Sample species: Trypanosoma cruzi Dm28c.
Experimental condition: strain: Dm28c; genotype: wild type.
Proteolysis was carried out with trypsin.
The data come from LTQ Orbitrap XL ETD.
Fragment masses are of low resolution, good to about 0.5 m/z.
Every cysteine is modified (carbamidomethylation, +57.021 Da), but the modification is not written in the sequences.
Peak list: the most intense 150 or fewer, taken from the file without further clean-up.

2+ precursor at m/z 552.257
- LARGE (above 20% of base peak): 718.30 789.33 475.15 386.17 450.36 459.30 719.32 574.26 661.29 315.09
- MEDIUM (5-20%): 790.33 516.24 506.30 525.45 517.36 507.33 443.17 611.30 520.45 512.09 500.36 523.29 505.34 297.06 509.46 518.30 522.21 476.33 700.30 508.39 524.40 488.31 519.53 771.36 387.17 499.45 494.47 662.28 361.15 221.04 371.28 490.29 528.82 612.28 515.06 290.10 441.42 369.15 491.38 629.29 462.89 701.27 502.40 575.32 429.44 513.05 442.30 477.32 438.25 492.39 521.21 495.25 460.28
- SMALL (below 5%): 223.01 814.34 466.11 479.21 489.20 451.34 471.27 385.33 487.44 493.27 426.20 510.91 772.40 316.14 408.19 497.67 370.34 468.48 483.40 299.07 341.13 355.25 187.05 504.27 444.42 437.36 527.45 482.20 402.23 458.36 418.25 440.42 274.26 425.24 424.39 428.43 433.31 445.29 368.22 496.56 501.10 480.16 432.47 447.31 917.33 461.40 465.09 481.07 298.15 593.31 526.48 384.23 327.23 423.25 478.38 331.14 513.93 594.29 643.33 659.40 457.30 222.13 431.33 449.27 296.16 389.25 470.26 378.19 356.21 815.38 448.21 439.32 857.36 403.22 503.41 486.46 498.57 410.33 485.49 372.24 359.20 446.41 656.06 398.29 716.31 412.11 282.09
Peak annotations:
mz,ion
290.10,y2
361.15,y3
475.15,y4
574.26,y5
661.29,y6
718.30,y7
789.33,y8
459.30,y9(2+)
187.05,b2
315.09,b3
386.17,b4
443.17,b5
629.29,b7
814.34,b9
643.33,y6-H2O
700.30,y7-H2O
771.36,y8-H2O
450.36,y9-H2O(2+)
297.06,b3-H2O
369.15,b4-NH3
512.09,b6-H2O
611.30,b7-H2O
387.17,b4 isotope
476.33,y4 isotope
575.32,y5 isotope
662.28,y6 isotope
719.32,y7 isotope
790.33,y8 isotope
815.38,b9 isotope
Putative peptide: DAQAGSVNADR
Est. probability: 99%
Mods: none
Chemical formula: C42H70N16O19
Bond coverage: 8 of 10
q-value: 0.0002
Protein match: Aminopeptidase (TCDM_05225, V5BNS5)
Position in protein: 35-45
Species: Trypanosoma cruzi